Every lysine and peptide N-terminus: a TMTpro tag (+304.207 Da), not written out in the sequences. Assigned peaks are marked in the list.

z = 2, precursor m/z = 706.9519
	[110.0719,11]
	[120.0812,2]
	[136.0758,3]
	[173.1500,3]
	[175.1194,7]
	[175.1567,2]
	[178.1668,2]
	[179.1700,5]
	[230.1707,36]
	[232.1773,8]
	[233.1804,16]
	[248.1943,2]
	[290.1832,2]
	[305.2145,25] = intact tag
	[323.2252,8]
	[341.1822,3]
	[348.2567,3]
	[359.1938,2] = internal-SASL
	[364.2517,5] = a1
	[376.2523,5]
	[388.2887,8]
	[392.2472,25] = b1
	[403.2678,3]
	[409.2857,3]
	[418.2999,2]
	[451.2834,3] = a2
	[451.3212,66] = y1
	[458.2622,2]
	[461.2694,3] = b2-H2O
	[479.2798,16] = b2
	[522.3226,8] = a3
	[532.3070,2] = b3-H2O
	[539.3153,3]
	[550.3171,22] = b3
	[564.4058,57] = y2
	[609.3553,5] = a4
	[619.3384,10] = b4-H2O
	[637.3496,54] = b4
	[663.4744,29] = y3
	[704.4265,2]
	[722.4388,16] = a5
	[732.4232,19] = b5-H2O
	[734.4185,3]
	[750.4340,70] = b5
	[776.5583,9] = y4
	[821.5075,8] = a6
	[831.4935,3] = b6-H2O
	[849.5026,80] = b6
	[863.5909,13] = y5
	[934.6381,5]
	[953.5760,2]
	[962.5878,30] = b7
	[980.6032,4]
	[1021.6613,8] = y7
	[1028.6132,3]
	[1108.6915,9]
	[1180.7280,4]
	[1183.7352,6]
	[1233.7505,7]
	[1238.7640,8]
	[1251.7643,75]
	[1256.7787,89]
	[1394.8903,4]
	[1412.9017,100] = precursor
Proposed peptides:
1) SSASLVLK	0.99
Modified residues: only the fixed ones
Molecular formula: C51[13C]14H115N11[15N]4O18
Mass error: -0.2 ppm
Share of listed intensity explained: 66%
Bond coverage: 7 of 7
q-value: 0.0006
Protein match: Solute carrier family 25 member 3 (SLC25A3, Q00325)
Species: Homo sapiens
Peptide ends: one end was not made by the enzyme
Order taken from the database: none

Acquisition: Sample from Homo sapiens. The digesting enzyme was trypsin. Spectra from Q Exactive HF-X. The software merged each recognised isotope cluster into one peak at charge 1.